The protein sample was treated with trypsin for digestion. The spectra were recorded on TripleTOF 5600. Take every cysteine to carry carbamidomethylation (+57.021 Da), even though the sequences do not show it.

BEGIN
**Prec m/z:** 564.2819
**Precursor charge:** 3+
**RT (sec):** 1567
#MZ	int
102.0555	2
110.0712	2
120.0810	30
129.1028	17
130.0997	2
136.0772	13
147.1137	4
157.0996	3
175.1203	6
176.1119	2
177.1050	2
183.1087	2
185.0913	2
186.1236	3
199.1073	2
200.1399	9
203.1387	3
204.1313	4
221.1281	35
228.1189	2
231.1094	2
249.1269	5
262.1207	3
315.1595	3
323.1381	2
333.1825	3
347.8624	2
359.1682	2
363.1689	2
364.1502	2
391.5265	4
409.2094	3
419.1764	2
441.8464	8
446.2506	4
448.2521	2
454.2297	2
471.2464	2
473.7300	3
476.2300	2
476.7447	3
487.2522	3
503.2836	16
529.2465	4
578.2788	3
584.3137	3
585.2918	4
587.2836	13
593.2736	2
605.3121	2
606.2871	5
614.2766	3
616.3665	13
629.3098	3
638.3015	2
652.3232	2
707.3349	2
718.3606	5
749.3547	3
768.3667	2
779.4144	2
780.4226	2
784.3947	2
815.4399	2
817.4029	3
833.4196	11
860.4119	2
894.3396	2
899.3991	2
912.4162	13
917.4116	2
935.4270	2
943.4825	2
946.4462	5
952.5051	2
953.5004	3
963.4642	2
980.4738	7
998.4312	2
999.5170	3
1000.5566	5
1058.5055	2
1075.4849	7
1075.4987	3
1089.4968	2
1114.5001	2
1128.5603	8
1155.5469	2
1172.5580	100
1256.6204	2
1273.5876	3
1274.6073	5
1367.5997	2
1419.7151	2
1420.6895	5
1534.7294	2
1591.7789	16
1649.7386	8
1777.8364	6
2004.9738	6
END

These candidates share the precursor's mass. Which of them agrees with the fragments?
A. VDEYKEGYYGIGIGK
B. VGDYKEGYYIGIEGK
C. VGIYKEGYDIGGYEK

The peptide is VGDYKEGYYIGIEGK (B). Per candidate, the matched b and y ions number 3 for A, 15 for B and 4 for C.

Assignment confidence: 99%
Peak assignments: a2 at 129.1028; y5 at 503.2836; y14 at 1591.7789; b8 at 912.4162; y6 at 616.3665; immonium Y at 136.0772; y10 at 1128.5603; b9 at 1075.4849; y1 at 147.1137; y2 at 204.1313; b7 at 749.3547; y9 at 999.5170; b2 at 157.0996; y3 at 333.1825; b11-H2O++ at 614.2766; y2-H2O at 186.1236; immonium E at 102.0555; y12 at 1419.7151; y13 at 1534.7294; y7 at 779.4144